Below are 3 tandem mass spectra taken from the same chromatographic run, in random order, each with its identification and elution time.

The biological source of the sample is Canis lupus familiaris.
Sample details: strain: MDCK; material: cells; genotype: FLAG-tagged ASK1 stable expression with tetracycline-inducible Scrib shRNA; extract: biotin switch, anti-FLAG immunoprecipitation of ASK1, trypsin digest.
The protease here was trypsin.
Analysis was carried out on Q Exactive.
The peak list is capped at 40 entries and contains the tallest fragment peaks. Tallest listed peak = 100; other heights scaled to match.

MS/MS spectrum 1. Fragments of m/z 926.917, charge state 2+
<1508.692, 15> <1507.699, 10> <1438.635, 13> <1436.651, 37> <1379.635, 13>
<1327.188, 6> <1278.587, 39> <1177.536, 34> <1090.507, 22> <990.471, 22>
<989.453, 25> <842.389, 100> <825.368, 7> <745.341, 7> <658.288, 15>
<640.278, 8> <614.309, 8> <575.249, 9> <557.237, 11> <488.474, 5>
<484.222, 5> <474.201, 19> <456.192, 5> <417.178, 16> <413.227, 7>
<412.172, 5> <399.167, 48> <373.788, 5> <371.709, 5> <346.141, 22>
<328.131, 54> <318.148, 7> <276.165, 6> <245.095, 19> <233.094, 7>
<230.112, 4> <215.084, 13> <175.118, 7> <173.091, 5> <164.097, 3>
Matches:
#1 [Acetyl]-AMTAGTTSTFPMSNHTR (99%)
Identified fragments: {"y1": 175.12, "y2": 276.17, "y3": 413.23, "y5": 614.31, "y6": 745.34, "y7": 842.39, "y8": 989.45, "y9": 1090.51, "y10": 1177.54, "y11": 1278.59, "y12": 1379.64, "y13": 1436.65, "y14": 1507.70, "b2": 245.10, "b3": 346.14, "b4": 417.18, "b5": 474.20, "b6": 575.25, "y7-17": 825.37, "b3-18": 328.13, "b4-18": 399.17, "b5-18": 456.19, "b6-18": 557.24, "b7-18": 658.29, "a3": 318.15, "TA internal": 173.09, "MT-18 internal": 215.08, "TAG internal": 230.11, "MT internal": 233.09, "y14+i": 1508.69}
Elution time: 36.4 minutes

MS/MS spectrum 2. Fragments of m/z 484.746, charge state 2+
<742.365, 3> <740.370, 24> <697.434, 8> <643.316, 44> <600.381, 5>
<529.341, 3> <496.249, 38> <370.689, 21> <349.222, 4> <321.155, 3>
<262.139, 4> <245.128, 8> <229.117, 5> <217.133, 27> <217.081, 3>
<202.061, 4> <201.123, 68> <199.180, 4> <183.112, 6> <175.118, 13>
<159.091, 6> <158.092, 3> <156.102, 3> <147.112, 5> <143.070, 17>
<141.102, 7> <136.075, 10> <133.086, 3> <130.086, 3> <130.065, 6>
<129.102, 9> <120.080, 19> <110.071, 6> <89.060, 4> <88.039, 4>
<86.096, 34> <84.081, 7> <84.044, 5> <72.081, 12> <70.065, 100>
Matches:
#1 DLPFGTYR (98%)
Identified fragments: {"y1": 175.12, "y4": 496.25, "y5": 643.32, "y6": 740.37, "y6^2": 370.69, "b2": 229.12, "y1-17": 158.09, "y2-17": 321.16, "a1": 88.04, "a2": 201.12, "PF-28 internal": 217.13, "PF internal": 245.13, "P immonium": 70.07, "L/I immonium": 86.10, "F immonium": 120.08, "Y immonium": 136.08}
Elution time: 39.0 minutes

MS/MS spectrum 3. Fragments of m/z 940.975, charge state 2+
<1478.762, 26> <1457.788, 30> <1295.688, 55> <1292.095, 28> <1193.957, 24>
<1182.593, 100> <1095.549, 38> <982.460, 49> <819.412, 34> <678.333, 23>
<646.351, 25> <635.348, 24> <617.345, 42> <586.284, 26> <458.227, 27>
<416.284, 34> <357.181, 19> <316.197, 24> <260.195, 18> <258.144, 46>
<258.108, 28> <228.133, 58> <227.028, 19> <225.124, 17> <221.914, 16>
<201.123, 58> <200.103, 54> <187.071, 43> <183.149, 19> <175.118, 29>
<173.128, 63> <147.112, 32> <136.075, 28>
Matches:
#1 SLGEAQLSLYSDVEELK (99%)
Identified fragments: {"y1": 147.11, "y2": 260.20, "y5": 617.35, "y7": 819.41, "y8": 982.46, "y9": 1095.55, "y10": 1182.59, "y11": 1295.69, "b2": 201.12, "b3": 258.14, "b5": 458.23, "b6": 586.28, "a2": 173.13, "GE internal": 187.07, "AQ internal": 200.10, "GEA internal": 258.11, "Y immonium": 136.08}
Elution time: 63.3 minutes